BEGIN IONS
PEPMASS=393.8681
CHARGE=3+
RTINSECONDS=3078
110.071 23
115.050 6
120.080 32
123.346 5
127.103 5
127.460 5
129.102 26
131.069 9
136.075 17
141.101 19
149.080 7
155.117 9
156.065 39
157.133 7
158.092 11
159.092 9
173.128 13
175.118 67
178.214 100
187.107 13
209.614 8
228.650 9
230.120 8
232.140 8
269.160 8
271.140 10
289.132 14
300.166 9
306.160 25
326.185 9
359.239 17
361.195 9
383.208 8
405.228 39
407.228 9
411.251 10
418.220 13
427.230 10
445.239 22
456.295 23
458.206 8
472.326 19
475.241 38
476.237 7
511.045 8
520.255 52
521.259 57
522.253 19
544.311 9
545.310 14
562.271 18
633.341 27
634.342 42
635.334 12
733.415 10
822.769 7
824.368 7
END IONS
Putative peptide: LK(gg)DFSGGWR, probability 99%
Mods: a diglycine remnant of ubiquitin on K2 | Molecular formula: C53H78N16O15 | Theoretical neutral mass: 1178.5833 Da | Cleavages seen: 6 of 8 | From protein: ATP-binding cassette sub-family F member 2 (ABCF2, Q9UG63) | Position in protein: 226-234 | Taxon: Homo sapiens | Neutral mass: 1178.582 Da | Residues whose order the peaks leave open: L1-K2, D3-F4
Marked peaks: 120.08 (imm(F)) | 158.09 (y1-17) | 159.09 (imm(W)) | 175.12 (y1) | 209.61 (y3(2+)) | 361.20 (y2) | 418.22 (y3) | 475.24 (y4) | 562.27 (y5) | 824.37 (y7)

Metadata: Organism of origin: Homo sapiens. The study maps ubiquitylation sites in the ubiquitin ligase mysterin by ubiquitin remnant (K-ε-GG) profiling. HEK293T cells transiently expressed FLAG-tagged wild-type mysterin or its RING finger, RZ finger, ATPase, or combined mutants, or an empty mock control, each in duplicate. Conditions of this sample: strain: HEK293T; material: cells; genotype: mysterin ATPase mutant (K2426A/K2775A) overexpression; extract: K-ε-GG ubiquitin remnant peptide enrichment. Proteins were digested with trypsin. Peptides were fragmented with HCD and the spectra were recorded on Orbitrap Fusion Lumos.